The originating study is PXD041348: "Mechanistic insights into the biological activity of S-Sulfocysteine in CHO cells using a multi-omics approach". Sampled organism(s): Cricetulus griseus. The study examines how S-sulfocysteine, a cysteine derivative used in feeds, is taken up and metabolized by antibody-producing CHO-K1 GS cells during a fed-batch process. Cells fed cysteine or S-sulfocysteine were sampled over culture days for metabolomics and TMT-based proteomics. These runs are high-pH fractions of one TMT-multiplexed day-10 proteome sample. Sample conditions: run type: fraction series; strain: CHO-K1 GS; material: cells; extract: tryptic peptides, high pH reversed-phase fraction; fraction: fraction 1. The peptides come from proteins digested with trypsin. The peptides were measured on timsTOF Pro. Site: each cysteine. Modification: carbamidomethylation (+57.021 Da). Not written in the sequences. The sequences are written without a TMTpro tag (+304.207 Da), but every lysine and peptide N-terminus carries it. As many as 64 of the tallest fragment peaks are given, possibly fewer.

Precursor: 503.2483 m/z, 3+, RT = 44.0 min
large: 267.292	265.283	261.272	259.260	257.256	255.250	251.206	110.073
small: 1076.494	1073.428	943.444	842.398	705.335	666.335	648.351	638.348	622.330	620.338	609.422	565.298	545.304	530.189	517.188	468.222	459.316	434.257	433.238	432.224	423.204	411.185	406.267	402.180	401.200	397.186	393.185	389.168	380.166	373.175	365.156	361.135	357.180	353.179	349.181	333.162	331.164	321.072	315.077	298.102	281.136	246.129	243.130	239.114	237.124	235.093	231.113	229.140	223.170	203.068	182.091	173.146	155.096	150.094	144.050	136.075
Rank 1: EMTHCIQER, 99%
Modified residues: only the fixed ones | Monoisotopic mass: 1506.7244 Da | Mass error: -0.9 ppm | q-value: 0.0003 | Source protein: Diphosphomevalonate decarboxylase (Mvd, G3GRT8) | Protein positions: 240-248 | Species: Cricetulus griseus | Residues the ladder does not order: Q7-R9
Assignments: 432.224 y3; 545.304 y4; 705.335 y5; 842.398 y6; 943.444 y7; 434.257 b1; 565.298 b2; 406.267 a1; 638.348 a3; 402.180 int CIQ; 530.189 int MTHC; 110.073 Imm-H